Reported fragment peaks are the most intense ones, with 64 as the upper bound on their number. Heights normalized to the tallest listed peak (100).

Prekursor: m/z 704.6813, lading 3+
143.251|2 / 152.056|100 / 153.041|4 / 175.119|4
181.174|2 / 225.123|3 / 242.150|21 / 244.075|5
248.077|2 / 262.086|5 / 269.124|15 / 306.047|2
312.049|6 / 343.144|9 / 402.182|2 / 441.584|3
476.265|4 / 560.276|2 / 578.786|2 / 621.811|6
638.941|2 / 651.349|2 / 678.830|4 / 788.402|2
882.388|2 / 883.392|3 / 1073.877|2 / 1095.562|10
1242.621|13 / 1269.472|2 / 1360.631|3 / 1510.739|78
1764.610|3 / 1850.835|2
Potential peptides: {"IQC[+57.0215]TVPGNPSAAQHLSFER": "90%"}
Formula: C90H142N28O29S | Monoisotopic mass: 2111.0218 Da | Error: +0.1 ppm | Bonds covered: 8 of 18 | Source protein: Basement membrane proteoglycan (unc-52, Q06561) | Residues: 1717-1735 | Organism: Caenorhabditis elegans | Measured neutral mass: 2111.022 Da | Order not fixed by the main ion series: I1-Q2, T4-V5, P6-G7, P9-Q13, L15-E18
Fragment assignments: [(175.119, "y1"), (651.349, "y5"), (788.402, "y6"), (1242.621, "y11"), (621.811, "y11++"), (678.830, "y12++"), (1510.739, "y14"), (242.150, "b2"), (402.182, "b3"), (225.123, "b2-NH3"), (244.075, "int. C[+57.0215]T-H2O"), (262.086, "int. C[+57.0215]T"), (269.124, "int. PGN")]

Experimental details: Species of origin: Caenorhabditis elegans. Experimental condition: material: whole worm lysate, RNA bait pulldown; time: gravid adult; medium: NGM plates with E. coli HB101. Enzymatic digestion was performed using trypsin. MS/MS acquired on Q Exactive. Fragment m/z values are singly charged equivalents where a charge could be assigned, and as recorded otherwise.